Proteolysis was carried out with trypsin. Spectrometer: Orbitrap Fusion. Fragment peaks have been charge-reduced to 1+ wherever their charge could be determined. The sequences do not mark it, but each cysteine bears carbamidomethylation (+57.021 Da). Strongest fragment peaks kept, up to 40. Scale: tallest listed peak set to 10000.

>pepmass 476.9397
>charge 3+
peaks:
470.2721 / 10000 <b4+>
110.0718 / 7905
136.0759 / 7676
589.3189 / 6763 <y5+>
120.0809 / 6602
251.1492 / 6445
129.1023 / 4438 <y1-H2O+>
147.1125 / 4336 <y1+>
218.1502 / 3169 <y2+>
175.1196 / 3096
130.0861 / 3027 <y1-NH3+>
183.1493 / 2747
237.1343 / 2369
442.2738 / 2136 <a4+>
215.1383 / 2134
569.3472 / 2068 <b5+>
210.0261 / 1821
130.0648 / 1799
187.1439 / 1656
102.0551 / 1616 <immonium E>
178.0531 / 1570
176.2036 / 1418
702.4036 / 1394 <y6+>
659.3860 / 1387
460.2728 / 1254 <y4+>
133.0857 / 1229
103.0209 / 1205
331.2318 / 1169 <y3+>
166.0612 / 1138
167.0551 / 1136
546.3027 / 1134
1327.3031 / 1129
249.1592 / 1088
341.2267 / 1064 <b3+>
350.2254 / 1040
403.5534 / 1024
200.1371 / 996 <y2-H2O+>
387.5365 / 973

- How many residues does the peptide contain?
  13 residues in total.

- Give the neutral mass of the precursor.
  1427.797 Da, from (m/z − 1.00728) × 3.

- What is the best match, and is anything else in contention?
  {"RLAEVGTLEEIAK": "very high"}

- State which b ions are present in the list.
  b3, b4 and b5.

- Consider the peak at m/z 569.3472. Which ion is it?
  m/z 569.3472 is b5+: the first 5 residues (RLAEV), charge 1+.

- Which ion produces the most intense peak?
  m/z 470.2721 = b4+; the first 4 residues (RLAE), charge 1+.